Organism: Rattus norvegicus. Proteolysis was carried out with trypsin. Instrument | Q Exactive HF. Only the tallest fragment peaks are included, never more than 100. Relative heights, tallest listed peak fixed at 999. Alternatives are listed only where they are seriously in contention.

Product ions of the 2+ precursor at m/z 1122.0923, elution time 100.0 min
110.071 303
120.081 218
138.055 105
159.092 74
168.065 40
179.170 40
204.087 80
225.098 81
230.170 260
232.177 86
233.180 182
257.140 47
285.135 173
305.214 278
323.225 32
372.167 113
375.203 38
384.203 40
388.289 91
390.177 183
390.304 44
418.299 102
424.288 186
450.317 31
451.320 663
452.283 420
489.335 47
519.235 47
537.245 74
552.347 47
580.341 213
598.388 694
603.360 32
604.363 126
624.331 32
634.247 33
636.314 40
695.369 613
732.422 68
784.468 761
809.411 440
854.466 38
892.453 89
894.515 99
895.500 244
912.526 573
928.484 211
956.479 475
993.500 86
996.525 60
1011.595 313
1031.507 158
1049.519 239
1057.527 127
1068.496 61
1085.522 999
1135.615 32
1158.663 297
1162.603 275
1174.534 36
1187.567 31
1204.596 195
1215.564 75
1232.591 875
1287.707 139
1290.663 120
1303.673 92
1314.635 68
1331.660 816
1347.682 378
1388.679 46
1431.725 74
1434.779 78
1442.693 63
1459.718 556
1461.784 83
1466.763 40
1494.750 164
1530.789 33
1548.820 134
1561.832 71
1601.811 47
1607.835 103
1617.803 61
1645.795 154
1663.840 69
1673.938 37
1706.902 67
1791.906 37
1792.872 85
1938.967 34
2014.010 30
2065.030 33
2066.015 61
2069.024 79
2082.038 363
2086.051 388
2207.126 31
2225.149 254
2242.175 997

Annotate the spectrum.
| m/z | ion |
|---|---|
| 1085.522 | b6 |
| 1232.591 | b7 |
| 1331.660 | b8 |
| 784.468 | y3 |
| 598.388 | y2 |
| 451.320 | y1 |
| 695.369 | b3 |
| 912.526 | y4 |
| 1459.718 | b9 |
| 956.479 | b5 |
| 809.411 | b4 |
| 452.283 | b1 |
| 1011.595 | y5 |
| 1158.663 | y6 |
| 305.214 | tag ion |
| 895.500 | y4-NH3 |
| 120.081 | F immonium |
| 580.341 | b2 |
| 928.484 | a5 |
| 1204.596 | a7 |
| 424.288 | a1 |
| 1645.795 | b10 |
| 1287.707 | y7 |
| 1548.820 | y9 |
| 1057.527 | a6 |
| 894.515 | y4-H2O |
| 1792.872 | b11 |
| 1434.779 | y8 |
| 1215.564 | b7-NH3 |
| 159.092 | W immonium |
| 1431.725 | a9 |
| 1663.840 | y10 |
| 1314.635 | b8-NH3 |
| 1442.693 | b9-NH3 |
| 1617.803 | a10 |
| 1068.496 | b6-NH3 |
| 552.347 | a2 |
| 375.203 | int FVQ |
| 1791.906 | y11 |

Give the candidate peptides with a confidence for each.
{"[TMTpro]-FQDNFEFVQWFK[TMTpro]": "near certain, 99%"}

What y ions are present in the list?
y1, y2, y3, y4, y5, y6, y7, y8, y9, y10 and y11.

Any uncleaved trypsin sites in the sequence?
The peptide contains none.